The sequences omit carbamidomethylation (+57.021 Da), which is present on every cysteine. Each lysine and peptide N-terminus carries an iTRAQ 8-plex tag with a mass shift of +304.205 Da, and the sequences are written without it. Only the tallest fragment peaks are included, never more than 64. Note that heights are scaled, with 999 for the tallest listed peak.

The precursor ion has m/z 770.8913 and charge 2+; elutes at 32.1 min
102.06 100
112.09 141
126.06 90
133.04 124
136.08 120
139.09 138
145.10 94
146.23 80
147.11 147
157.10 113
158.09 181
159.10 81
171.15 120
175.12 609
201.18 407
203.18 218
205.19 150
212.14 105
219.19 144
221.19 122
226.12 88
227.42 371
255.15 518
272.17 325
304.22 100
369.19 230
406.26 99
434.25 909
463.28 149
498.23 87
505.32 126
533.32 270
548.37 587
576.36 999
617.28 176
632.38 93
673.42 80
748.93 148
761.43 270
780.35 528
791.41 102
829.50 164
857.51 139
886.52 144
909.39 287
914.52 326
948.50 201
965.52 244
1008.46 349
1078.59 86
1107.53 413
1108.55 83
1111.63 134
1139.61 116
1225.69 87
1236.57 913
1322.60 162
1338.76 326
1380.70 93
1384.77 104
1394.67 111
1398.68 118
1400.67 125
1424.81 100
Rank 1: EVVEYACNPR
Match probability: 99%
PTMs: only the fixed ones
Molecular formula: C59[13C]7H105N18[15N]O21S
Calculated monoisotopic mass: 1539.7658 Da
Precursor mass error: +1.4 ppm
Matched intensity: 41%
Backbone bonds with an ion: 7 of 9
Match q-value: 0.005
Source protein: Complement factor H (CFH, A0A452FF76)
Position in protein: 652-661
Protein's organism: Capra hircus
Order taken from the database: A6-N8
Annotation: 102.06 -> imm(E), 112.09 -> imm(R-NH3), 133.04 -> imm(C(cam)), 136.08 -> imm(Y), 158.09 -> y1-NH3, 175.12 -> y1, 255.15 -> y2-NH3, 272.17 -> y2, 369.19 -> y3-NH3, 406.26 -> a1, 434.25 -> b1, 505.32 -> a2, 533.32 -> b2, 617.28 -> y5, 632.38 -> b3, 761.43 -> b4, 780.35 -> y6, 909.39 -> y7, 1008.46 -> y8, 1107.53 -> y9

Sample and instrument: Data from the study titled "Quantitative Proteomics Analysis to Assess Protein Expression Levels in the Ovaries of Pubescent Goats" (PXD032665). Sample origin: Capra hircus. The sample: strain: Anhui white goat; material: ovary; itraq mix: prepubertal and pubertal ovaries. Digestion of the proteins employed trypsin. Spectra from Q Exactive HF.